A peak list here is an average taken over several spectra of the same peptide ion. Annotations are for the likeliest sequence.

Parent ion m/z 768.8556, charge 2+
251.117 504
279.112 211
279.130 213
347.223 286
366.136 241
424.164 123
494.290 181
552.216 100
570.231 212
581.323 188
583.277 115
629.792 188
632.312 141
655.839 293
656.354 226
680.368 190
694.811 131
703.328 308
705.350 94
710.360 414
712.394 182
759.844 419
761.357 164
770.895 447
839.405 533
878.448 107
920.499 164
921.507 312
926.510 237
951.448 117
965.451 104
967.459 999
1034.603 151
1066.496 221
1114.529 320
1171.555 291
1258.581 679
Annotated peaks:
347.223	y3 +SIK
494.290	y4 +F
581.323	y5 +S
710.360	y6 +E
839.405	y7 +E
967.459	y8 +Q
1114.529	y9 +F
1171.555	y10 +G
1258.581	y11 +S
629.792	y11++
703.328	y12++ +F
279.112	b2 +MF
366.136	b3 +S
570.231	b5 +GF
694.811	y12-NH3++
552.216	b5-H2O
251.117	a2
759.844	parent-H2O++
ID: MFSGFQEESFSIK, probability 0.99
Modifications: none
Calculated mass: 1535.6966 Da
Intensity explained: 63%
Backbone bonds with an ion: 10 of 12

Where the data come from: The origin of the sample is Zea mays. Fragmentation mode: CID.